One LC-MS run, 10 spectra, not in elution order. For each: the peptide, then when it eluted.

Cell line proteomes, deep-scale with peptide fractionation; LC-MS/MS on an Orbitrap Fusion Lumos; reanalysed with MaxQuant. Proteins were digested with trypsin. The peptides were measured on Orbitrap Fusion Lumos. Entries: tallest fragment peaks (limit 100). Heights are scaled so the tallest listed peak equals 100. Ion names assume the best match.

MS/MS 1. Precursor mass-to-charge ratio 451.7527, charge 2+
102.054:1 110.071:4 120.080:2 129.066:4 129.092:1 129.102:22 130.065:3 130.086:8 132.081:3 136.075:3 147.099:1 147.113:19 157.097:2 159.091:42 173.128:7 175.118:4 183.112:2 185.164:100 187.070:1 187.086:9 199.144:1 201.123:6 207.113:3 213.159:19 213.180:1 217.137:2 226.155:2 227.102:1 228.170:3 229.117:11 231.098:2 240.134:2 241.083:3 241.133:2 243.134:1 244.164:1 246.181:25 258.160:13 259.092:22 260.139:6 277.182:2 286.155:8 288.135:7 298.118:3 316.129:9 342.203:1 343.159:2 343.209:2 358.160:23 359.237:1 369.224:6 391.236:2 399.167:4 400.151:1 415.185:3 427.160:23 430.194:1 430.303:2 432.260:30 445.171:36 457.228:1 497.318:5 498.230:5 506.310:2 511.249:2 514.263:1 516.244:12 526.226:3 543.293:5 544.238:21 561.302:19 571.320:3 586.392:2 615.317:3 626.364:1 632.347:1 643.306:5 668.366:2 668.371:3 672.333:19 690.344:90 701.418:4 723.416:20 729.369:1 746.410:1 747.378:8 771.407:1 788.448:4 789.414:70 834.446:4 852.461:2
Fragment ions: y1 147.113; y2 246.181; y3 432.260; y4 561.302; y5 690.344; y6 789.414; b2 213.159; b3 342.203; y1-H2O 129.102; y1-NH3 130.086; y2-H2O 228.170; y4-H2O 543.293; y5-H2O 672.333; y6-H2O 771.407; a2 185.164; VE-CO internal 201.123; VE internal 229.117; EE-CO internal 231.098; EE-H2O internal 241.083; WV-CO internal 258.160; EE internal 259.092; WV internal 286.155; EW-CO internal 288.135; EW-H2O internal 298.118; EW internal 316.129; VEE internal 358.160; EEW-H2O internal 427.160; EEW internal 445.171; VEEW internal 544.238; immonium E 102.054; immonium W 159.091
Putative IDs: {"IVEEWVK": "99%"}
Retention time: 8.4 min

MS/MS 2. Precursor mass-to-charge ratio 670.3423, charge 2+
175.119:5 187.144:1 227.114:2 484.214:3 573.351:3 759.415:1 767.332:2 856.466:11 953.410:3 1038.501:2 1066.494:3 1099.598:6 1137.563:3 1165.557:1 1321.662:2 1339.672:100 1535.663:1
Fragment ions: y1 175.119; y4 573.351; y6 759.415; y7 856.466; y9 1099.598; b4 484.214; b7 767.332; b8 953.410; b9 1066.494; b10 1165.557; a9 1038.501; a10 1137.563; precursor 1339.672
Putative IDs: {"(pyro)-QESRPGEWLVR": "99%"}
Retention time: 10.1 min

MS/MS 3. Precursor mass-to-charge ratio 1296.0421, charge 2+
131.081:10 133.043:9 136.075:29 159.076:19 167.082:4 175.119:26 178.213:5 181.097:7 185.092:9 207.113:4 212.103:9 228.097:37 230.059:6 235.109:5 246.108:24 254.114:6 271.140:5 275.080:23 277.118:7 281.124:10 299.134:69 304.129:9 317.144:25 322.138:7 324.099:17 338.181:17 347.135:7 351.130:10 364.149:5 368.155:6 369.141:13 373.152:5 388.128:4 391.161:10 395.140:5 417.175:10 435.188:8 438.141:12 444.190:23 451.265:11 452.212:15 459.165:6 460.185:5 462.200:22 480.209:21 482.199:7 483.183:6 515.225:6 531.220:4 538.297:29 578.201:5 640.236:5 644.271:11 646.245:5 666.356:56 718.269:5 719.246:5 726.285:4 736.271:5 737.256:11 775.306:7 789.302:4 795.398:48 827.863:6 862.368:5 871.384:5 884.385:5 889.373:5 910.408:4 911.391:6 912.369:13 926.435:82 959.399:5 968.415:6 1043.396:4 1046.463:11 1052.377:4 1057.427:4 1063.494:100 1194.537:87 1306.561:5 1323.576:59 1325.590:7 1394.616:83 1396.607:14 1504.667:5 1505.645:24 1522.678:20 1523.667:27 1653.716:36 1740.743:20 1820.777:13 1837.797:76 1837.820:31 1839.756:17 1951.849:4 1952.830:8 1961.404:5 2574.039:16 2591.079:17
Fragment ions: y1 175.119; y2 338.181; y3 451.265; y4 538.297; y5 666.356; y6 795.398; y7 926.435; y8 1063.494; y9 1194.537; y10 1323.576; y11 1394.616; y12 1522.678; y13 1653.716; y14 1740.743; y15 1837.797; y16 1951.849; b2 159.076; b3 246.108; b4 317.144; b5 480.209; b6 640.236; y8-NH3 1046.463; y10-NH3 1306.561; y12-H2O 1504.667; y12-NH3 1505.645; y14-NH3++ 862.368; y15-NH3 1820.777; b3-H2O 228.097; b4-H2O 299.134; b5-H2O 462.200; b7-H2O 736.271; b7-NH3 737.256; b10-NH3 1052.377; a2 131.081; a5 452.212; precursor 2591.079; PS-H2O internal 167.082; PS internal 185.092; AY-CO internal 207.113; NP internal 212.103; AY internal 235.109; C(cam)N internal 275.080; SAY-H2O internal 304.129; SAY internal 322.138; YC(cam) internal 324.099; SMQ internal 347.135; AYC(cam) internal 395.140; YC(cam)N internal 438.141; PSMQ internal 444.190; C(cam)NPS internal 459.165; MQAE internal 460.185; PSMQA internal 515.225; PSMQAE internal 644.271; immonium C(cam) 133.043; immonium Y 136.075
Putative IDs: {"SASAYC(cam)NPSMQAEMHMEQSLYR": "99%"}
Retention time: 10.3 min

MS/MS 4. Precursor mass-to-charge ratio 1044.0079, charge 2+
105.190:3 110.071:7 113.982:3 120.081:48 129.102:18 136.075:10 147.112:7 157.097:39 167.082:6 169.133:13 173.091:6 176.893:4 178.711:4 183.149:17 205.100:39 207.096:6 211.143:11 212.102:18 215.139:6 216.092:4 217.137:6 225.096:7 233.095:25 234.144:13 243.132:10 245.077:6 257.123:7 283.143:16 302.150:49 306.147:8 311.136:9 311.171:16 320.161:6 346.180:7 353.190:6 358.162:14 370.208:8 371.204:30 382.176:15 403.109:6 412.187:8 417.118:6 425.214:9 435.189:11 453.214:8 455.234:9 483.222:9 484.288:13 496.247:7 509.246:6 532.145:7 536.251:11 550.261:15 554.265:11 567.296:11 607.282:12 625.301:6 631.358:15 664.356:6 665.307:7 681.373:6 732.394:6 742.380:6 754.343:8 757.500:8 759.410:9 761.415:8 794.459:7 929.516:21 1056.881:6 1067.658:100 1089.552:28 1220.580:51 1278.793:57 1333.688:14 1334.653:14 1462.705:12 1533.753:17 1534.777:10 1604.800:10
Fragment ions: y1 147.112; y2 234.144; y3 371.204; y4 484.288; y5 631.358; y6 759.410; y8 929.516; y9 1089.552; y10 1220.580; y11 1333.688; y12 1462.705; y13 1533.753; y14 1604.800; b2 173.091; b3 320.161; b4 483.222; b5 554.265; b6 625.301; b7 754.343; y1-H2O 129.102; y3-H2O 353.190; y6-NH3 742.380; b3-H2O 302.150; b5-H2O 536.251; b6-H2O 607.282; YAA internal 306.147; FYA internal 382.176; TFY internal 412.187; YAAE internal 435.189; FYAA internal 453.214; immonium H 110.071; immonium F 120.081; immonium Y 136.075
Putative IDs: {"ATFYAAEIMC(cam)GLQFLHSK": "99%"}
Retention time: 15.6 min

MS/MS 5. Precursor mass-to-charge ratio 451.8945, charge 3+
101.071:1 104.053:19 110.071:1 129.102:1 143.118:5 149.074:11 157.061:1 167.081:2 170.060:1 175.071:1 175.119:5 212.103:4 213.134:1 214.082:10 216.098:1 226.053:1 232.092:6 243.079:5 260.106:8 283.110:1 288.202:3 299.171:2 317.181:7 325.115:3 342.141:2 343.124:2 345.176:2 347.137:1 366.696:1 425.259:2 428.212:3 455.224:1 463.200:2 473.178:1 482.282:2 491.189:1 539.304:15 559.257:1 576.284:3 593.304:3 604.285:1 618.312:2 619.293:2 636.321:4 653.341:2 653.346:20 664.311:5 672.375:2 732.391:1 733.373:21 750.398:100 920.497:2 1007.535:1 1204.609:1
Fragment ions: y1 175.119; y2 288.202; y3 425.259; y3++ 213.134; y4 482.282; y5 539.304; y6 653.346; y7 750.398; y9 920.497; y10 1007.535; b2 260.106; b3 347.137; b5 491.189; y6-NH3 636.321; y7-NH3 733.373; y12-H2O 1204.609; b2-NH3 243.079; b5-H2O 473.178; SS-H2O internal 157.061; SS internal 175.071; PN internal 212.103; SSG-H2O internal 214.082; QS internal 216.098; SSG internal 232.092; SSGI internal 345.176; PNGGH internal 463.200; PNGGHI internal 576.284; immonium Q 101.071; immonium M 104.053; immonium H 110.071
Putative IDs: {"MQSSGIPNGGHIR": "99%"}
Retention time: 5.3 min

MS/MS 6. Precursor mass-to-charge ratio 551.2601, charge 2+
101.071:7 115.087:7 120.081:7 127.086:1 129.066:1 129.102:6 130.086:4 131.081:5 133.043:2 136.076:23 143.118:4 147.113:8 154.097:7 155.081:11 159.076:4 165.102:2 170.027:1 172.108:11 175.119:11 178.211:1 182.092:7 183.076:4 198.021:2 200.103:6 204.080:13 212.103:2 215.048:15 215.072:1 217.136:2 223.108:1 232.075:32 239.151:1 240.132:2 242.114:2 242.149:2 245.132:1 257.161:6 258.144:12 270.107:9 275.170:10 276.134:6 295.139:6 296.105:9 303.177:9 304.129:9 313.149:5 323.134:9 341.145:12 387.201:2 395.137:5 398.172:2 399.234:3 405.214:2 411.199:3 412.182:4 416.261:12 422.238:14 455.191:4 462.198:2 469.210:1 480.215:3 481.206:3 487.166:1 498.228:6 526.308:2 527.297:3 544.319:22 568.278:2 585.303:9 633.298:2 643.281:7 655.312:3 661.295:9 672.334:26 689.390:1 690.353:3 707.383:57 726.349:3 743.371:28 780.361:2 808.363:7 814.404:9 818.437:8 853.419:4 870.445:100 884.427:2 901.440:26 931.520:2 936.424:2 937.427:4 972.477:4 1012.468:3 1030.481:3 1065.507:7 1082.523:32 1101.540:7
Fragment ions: y1 175.119; y2 303.177; y3 416.261; y4 544.319; y5 707.383; y6 870.445; y7 1030.481; b2 232.075; b3 395.137; y3-NH3 399.234; y4-H2O 526.308; y4-NH3 527.297; y5-NH3 690.353; y6-NH3 853.419; a2 204.080; YQI internal 405.214; YYQ internal 455.191; C(cam)YY internal 487.166; YYQI internal 568.278; immonium Q 101.071; immonium C(cam) 133.043; immonium Y 136.076
Putative IDs: {"AC(cam)YYQIQR": "99%"}
Retention time: 6.5 min

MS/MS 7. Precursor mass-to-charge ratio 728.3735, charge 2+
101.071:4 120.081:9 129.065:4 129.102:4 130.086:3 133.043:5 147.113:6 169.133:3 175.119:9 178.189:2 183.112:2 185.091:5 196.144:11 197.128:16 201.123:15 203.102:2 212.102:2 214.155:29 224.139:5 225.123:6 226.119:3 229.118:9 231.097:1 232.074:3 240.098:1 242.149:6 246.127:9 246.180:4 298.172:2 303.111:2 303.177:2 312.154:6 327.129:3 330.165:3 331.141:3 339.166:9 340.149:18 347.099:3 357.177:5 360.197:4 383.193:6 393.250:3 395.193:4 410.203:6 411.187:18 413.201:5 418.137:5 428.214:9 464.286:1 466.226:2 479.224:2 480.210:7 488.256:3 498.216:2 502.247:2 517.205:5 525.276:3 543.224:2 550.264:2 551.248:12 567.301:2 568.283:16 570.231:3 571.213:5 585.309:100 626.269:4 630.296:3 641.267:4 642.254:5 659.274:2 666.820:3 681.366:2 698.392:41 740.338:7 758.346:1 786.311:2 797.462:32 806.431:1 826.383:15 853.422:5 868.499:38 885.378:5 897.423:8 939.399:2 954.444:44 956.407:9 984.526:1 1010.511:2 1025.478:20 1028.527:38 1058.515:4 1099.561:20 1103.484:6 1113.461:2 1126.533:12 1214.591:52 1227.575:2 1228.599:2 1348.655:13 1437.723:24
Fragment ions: y1 175.119; y2 303.177; y3 360.197; y4 488.256; y5 585.309; y6 698.392; y7 797.462; y8 868.499; y9 1028.527; y10 1099.561; y11 1214.591; b2 242.149; b3 357.177; b4 428.214; b6 659.274; b7 758.346; y5-NH3 568.283; y6-NH3 681.366; b2-H2O 224.139; b2-NH3 225.123; b3-H2O 339.166; b3-NH3 340.149; b4-H2O 410.203; b4-NH3 411.187; b5-H2O 570.231; b5-NH3 571.213; b6-H2O 641.267; b6-NH3 642.254; b7-H2O 740.338; b8-H2O 853.422; a1 101.071; a2 214.155; ID-CO internal 201.123; PQ internal 226.119; ID internal 229.118; AC(cam) internal 232.074; AC(cam)A internal 303.111; C(cam)AV internal 331.141; DAC(cam) internal 347.099; DAC(cam)A internal 418.137; immonium C(cam) 133.043
Putative IDs: {"QIDAC(cam)AVIPQGQR": "99%"}
Retention time: 8.9 min

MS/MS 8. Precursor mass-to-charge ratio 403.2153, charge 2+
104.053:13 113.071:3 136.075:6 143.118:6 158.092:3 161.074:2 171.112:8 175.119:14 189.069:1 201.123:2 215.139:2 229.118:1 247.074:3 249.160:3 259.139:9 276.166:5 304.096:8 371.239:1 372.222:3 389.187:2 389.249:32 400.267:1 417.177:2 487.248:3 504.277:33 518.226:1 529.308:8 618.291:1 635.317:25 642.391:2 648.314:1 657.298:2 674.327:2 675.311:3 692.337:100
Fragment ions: y1 175.119; y2 276.166; y3 389.249; y4 504.277; y5 635.317; y6 692.337; b2 171.112; b4 417.177; y1-NH3 158.092; y2-NH3 259.139; y3-H2O 371.239; y3-NH3 372.222; y4-NH3 487.248; y5-NH3 618.291; y6-H2O 674.327; y6-NH3 675.311; a2 143.118; a4 389.187; GM-CO internal 161.074; GM internal 189.069; DL-CO internal 201.123; LT internal 215.139; DL internal 229.118; MD internal 247.074; GMD internal 304.096; immonium M 104.053
Putative IDs: {"LGMDLTR": "99%"}
Retention time: 8.2 min

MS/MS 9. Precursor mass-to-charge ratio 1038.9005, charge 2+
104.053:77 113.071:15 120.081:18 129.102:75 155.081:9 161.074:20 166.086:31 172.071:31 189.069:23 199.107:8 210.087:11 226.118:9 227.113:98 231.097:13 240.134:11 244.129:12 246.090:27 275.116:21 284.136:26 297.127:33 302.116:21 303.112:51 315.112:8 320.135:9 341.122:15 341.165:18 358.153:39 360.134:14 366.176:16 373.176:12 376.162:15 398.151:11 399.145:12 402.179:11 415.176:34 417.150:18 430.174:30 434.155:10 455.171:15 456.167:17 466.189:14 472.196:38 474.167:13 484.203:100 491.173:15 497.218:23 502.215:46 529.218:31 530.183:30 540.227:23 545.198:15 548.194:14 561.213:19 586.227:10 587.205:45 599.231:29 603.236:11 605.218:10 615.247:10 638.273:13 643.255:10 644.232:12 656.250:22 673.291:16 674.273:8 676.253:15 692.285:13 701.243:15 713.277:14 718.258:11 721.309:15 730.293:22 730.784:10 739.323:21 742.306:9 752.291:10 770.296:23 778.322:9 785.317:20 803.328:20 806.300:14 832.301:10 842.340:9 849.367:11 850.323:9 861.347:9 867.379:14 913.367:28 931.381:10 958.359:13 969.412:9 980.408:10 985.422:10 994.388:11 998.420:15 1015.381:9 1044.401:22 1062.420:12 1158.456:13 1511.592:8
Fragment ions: y1 166.086; y2 297.127; y6 599.231; y7 656.250; y8 713.277; y9 770.296; y11 958.359; y12 1015.381; b4 502.215; b7 803.328; b9 931.381; b10 1062.420; y18-CH4SO 1511.592; b4-H2O 484.203; b6-H2O 638.273; b7-CH4SO 739.323; b7-H2O 785.317; b8-H2O 842.340; b9-CH4SO 867.379; b9-H2O 913.367; b10-CH4SO 998.420; b10-H2O 1044.401; b12-H2O 1158.456; b16-H2O++ 730.784; a2 231.097; GGG internal 172.071; MGG internal 246.090; PGM(ox) internal 302.116; GGMG internal 303.112; PGM(ox)GA internal 430.174; PGM(ox)GAM internal 561.213; immonium M 104.053; immonium F 120.081
Putative IDs: {"EEKDPGM(ox)GAMGGMGGGMGGGMF": "98%"}
Retention time: 12.5 min

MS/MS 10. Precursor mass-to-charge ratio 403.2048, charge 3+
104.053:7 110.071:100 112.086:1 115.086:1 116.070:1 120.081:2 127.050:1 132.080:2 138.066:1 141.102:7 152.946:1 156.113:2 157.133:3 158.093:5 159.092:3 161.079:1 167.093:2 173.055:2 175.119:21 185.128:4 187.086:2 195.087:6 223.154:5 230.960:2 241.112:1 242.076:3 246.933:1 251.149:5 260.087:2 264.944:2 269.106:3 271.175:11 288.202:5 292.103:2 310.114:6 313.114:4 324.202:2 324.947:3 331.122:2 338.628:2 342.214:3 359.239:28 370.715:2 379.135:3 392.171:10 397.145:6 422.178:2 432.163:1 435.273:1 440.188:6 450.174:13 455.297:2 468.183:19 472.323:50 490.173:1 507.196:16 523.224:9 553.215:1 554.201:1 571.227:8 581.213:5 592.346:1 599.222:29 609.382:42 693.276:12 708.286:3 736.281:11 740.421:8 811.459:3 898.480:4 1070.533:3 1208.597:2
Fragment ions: y1 175.119; y2 288.202; y3 359.239; y4 472.323; y5 609.382; y6 740.421; y6++ 370.715; y7 811.459; y10 1070.533; b2 195.087; b3 310.114; b4 397.145; b5 468.183; b6 599.222; b7 736.281; y1-NH3 158.093; y2-NH3 271.175; y3-NH3 342.214; y4-NH3 455.297; b3-H2O 292.103; b4-H2O 379.135; b5-H2O 450.174; b6-H2O 581.213; a2 167.093; a5 440.188; a6 571.227; a7 708.286; LA-CO internal 157.133; GD internal 173.055; LA internal 185.128; HL-CO internal 223.154; MH-CO internal 241.112; GDS-H2O internal 242.076; HL internal 251.149; GDS internal 260.087; MH internal 269.106; GDSA internal 331.122; HLAL internal 435.273; immonium M 104.053; immonium H 110.071; immonium R-NH3 112.086
Putative IDs: {"HGDSAMHLALR": "99%"}
Retention time: 5.9 min